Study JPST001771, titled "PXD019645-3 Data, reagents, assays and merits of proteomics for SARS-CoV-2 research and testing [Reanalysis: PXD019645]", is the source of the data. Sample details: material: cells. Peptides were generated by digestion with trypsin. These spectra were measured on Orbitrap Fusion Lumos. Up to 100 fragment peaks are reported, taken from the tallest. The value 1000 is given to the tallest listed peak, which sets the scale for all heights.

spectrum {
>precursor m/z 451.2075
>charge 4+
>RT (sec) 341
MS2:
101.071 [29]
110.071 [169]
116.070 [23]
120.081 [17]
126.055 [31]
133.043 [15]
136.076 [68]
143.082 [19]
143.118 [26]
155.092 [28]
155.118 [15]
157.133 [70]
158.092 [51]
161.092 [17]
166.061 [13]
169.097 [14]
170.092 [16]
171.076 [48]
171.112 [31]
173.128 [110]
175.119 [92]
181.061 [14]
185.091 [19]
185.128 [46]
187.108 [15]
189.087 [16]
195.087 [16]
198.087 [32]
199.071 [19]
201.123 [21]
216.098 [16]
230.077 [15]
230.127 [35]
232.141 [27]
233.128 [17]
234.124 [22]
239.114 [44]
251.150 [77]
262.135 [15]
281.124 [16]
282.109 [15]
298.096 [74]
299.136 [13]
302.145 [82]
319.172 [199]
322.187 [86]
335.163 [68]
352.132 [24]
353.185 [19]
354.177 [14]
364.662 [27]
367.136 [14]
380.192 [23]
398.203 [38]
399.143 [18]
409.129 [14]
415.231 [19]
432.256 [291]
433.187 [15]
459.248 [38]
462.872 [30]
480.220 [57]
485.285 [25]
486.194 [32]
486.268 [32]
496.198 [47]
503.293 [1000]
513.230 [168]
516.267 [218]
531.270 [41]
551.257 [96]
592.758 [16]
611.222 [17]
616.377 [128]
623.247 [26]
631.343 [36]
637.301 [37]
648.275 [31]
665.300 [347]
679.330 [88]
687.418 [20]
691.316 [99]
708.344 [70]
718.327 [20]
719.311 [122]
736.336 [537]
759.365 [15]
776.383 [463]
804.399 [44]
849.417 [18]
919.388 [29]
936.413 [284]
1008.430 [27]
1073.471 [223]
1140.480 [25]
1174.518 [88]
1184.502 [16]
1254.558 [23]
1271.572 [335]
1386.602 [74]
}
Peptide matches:
1. QSTVDPTHC(+57.02)PYGHFR (confidence 99%)
PTMs: carbamidomethylation on C9 | Molecular formula: C78H112N24O24S | Error: +0.4 ppm | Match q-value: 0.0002 | Neutral mass: 1800.801 Da | Order not fixed by the main ion series: Q1-S2, T3-V4
Marked peaks: 175.12 = y1; 322.19 = y2; 459.25 = y3; 230.13 = y3^2+; 516.27 = y4; 679.33 = y5; 776.38 = y6; 936.41 = y7; 1073.47 = y8; 1174.52 = y9; 1271.57 = y10; 1386.60 = y11; 462.87 = y11^3+; 216.10 = b2; 158.09 = y1-NH3; 919.39 = y7-NH3; 198.09 = b2-H2O; 199.07 = b2-NH3; 299.14 = b3-H2O; 398.20 = b4-H2O; 513.23 = b5-H2O; 101.07 = a1; 399.14 = int THC(+57.02); 496.20 = int PTHC(+57.02); 110.07 = imm. H; 120.08 = imm. F; 133.04 = imm. C(cam); 136.08 = imm. Y